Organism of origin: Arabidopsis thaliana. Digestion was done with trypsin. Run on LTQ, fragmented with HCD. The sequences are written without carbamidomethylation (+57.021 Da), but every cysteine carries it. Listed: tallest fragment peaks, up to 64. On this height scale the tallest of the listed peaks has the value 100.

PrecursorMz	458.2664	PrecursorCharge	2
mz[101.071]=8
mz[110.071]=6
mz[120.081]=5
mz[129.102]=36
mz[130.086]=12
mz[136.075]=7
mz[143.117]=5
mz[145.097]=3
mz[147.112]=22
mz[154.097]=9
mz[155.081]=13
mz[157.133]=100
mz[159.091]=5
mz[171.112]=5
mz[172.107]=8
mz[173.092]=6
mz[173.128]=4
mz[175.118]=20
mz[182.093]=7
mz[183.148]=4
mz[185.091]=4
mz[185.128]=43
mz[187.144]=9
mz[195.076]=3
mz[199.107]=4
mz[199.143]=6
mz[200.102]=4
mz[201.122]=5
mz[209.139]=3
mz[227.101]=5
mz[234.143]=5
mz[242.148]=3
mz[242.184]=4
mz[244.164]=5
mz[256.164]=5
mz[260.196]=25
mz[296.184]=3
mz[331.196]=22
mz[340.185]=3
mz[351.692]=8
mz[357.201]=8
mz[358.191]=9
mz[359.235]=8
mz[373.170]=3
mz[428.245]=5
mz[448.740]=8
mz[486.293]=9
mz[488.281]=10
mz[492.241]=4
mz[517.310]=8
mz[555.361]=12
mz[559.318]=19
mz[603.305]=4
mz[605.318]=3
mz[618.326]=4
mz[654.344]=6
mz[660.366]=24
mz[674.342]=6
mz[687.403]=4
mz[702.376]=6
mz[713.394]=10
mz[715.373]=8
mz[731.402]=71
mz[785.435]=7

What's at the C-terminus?
Arginine, R.

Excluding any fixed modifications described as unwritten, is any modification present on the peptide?
Negative.

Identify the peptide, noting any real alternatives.
AIATAEIAR (0.99)

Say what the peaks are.
y1 at 175.118, y3 at 359.235, y4 at 488.281, y5 at 559.318, y6 at 660.366, y7 at 731.402, b2 at 185.128, b3 at 256.164, b5 at 428.245, y7-H2O at 713.394, y7-H2O++ at 357.201, a2 at 157.133, AT-CO internal at 145.097, AT-H2O internal at 155.081, AT internal at 173.092, ATAE internal at 373.170

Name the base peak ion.
m/z 157.133, ion a2, the first 2 residues (AI), charge 1+, minus CO.

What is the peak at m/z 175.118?
The ion observed at m/z 175.118 is y1. It represents the last residue (R), charge 1+.